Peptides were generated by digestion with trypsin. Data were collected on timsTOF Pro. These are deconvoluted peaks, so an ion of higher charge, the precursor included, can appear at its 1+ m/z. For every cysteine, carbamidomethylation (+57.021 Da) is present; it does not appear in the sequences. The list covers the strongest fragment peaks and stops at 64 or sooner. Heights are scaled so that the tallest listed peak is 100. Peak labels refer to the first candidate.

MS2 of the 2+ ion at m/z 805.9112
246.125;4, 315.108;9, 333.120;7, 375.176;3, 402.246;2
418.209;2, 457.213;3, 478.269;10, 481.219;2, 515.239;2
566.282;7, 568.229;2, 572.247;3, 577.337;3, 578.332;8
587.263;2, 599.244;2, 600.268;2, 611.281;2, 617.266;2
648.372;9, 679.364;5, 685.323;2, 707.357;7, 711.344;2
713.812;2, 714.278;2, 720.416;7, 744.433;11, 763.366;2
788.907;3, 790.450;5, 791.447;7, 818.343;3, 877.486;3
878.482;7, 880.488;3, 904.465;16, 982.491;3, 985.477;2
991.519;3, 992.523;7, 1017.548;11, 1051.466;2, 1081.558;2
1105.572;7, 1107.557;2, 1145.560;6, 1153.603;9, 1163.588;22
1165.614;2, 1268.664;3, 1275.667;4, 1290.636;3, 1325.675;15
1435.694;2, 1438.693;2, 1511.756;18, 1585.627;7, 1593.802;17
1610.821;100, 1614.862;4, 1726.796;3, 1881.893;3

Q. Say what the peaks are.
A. 402.246 y3 +LNR, 744.433 y7, 904.465 y8 +C, 1017.548 y9 +L, 1268.664 y11 +NH, 1325.675 y12 +G, 1511.756 y13 +W, 457.213 b4, 707.357 b6 +HL, 679.364 a6, 1610.821 prec

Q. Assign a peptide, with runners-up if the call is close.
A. {"VWGNHLCGATLLNR": "high, 99%"}

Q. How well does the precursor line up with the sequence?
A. The m/z should be 805.9146 in theory, so the error is -4.3 ppm.

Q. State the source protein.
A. Testisin (Prss21, Q9JHJ7), residues 74 to 87.

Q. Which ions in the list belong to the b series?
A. b4 and b6.

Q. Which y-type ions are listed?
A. y3, y7, y8, y9, y11, y12 and y13.